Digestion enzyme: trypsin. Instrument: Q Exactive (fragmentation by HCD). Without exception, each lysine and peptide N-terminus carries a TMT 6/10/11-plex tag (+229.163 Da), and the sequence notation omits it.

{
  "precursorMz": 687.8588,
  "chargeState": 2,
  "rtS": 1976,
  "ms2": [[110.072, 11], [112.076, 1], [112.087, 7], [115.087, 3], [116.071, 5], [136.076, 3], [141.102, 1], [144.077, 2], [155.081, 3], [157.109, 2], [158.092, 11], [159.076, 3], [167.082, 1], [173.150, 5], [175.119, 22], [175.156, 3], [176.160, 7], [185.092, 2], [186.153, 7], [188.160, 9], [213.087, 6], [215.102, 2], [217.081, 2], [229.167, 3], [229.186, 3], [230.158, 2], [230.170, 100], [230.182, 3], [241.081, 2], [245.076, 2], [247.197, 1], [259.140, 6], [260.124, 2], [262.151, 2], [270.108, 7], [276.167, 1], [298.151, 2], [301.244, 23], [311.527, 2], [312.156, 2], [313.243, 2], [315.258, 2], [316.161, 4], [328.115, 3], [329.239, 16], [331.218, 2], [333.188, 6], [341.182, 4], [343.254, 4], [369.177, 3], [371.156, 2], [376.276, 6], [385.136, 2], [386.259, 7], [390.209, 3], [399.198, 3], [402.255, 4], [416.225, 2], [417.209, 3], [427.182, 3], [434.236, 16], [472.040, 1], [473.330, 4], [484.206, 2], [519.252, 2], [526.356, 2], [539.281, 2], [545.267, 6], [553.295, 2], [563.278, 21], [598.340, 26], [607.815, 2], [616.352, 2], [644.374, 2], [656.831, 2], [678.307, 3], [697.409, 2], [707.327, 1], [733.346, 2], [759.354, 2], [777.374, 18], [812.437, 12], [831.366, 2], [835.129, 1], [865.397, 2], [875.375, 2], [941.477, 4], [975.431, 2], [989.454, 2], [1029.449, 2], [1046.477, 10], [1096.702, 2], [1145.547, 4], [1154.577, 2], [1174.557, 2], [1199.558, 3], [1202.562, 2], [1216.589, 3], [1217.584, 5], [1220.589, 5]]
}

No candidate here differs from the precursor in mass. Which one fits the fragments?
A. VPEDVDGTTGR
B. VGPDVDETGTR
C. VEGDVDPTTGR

B = VGPDVDETGTR. The b and y ions that match come to 6 for A, 15 for B and 6 for C.

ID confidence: 99%
Fragment annotation: [(112.087, "imm(R-17)"), (155.081, "internal GP"), (157.109, "y1-18"), (158.092, "y1-17"), (159.076, "internal TG"), (175.119, "y1"), (185.092, "internal PD-28"), (213.087, "internal PD"), (215.102, "internal DV"), (217.081, "internal DE-28"), (230.170, "cleaved tag"), (245.076, "internal DE"), (259.140, "y2-17"), (260.124, "internal TGT"), (270.108, "internal GPD"), (276.167, "y2"), (301.244, "a1"), (312.156, "internal PDV"), (316.161, "y3-17"), (329.239, "b1"), (333.188, "y3"), (369.177, "internal GPDV"), (386.259, "b2"), (416.225, "y4-18"), (417.209, "y4-17"), (427.182, "internal PDVD"), (434.236, "y4"), (545.267, "y5-18"), (563.278, "y5"), (598.340, "b4"), (678.307, "y6"), (697.409, "b5"), (777.374, "y7"), (812.437, "b6"), (875.375, "y8-17"), (941.477, "b7"), (989.454, "y9"), (1029.449, "y10-17"), (1046.477, "y10")]